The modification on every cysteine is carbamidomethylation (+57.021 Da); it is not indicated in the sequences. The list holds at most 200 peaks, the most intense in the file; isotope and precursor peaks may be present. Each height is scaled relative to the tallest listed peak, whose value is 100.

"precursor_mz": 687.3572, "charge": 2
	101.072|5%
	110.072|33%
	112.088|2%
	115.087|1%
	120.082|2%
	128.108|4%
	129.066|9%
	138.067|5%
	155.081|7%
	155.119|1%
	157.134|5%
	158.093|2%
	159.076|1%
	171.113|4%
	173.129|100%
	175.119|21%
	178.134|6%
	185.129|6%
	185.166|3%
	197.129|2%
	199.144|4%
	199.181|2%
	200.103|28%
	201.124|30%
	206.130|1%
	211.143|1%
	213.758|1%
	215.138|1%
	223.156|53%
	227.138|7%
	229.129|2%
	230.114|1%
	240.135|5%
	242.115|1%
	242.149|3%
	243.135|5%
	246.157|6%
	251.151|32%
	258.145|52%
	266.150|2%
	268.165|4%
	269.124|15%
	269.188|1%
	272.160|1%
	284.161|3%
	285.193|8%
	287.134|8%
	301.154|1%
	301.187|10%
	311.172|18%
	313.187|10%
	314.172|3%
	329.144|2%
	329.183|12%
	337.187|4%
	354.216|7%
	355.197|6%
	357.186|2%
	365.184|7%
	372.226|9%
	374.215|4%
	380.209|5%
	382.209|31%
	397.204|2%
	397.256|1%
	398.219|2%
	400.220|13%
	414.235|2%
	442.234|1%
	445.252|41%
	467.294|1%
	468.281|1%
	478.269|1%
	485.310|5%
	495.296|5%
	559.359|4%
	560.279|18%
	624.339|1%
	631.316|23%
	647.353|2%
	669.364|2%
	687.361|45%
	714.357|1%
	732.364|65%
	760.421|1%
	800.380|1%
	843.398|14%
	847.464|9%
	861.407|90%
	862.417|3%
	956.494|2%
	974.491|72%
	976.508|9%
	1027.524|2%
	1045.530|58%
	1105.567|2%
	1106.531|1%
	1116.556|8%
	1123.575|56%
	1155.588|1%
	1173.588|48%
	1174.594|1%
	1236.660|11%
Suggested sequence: SIGAALETADAQAR (prob. 99%)
Mods: none | Chemical formula: C56H96N18O22 | Calculated mass: 1372.6947 Da | Error: +3.8 ppm | Measured neutral mass: 1372.700 Da
Explained peaks: [(101.072, "imm(Q)"), (112.088, "imm(R-NH3)"), (129.066, "int GA"), (157.134, "int AL-CO"), (158.093, "y1-NH3"), (171.113, "int IG"), (173.129, "a2"), (175.119, "y1"), (185.129, "int AL"), (200.103, "int AQ"), (201.124, "b2"), (215.138, "int LE-CO"), (229.129, "y2-NH3"), (240.135, "b3-H2O"), (242.149, "int IGA"), (243.135, "int LE"), (246.157, "y2"), (258.145, "b3"), (301.187, "a4"), (311.172, "b4-H2O"), (313.187, "int IGAA"), (314.172, "int ALE"), (329.183, "b4"), (357.186, "y3-NH3"), (372.226, "a5"), (374.215, "y3"), (382.209, "b5-H2O"), (400.220, "b5"), (445.252, "y4"), (495.296, "b6-H2O"), (560.279, "y5"), (624.339, "b7-H2O"), (631.316, "y6"), (714.357, "y7-H2O"), (732.364, "y7"), (843.398, "y8-H2O"), (861.407, "y8"), (862.417, "y8 isotope"), (974.491, "y9"), (1027.524, "y10-H2O"), (1045.530, "y10"), (1116.556, "y11"), (1173.588, "y12"), (1174.594, "y12 isotope")]

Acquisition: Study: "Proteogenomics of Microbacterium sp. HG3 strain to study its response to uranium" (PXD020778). organism=Microbacterium sp. Sample details: strain: HG3. The sample was digested using trypsin. The instrument used was Q Exactive HF.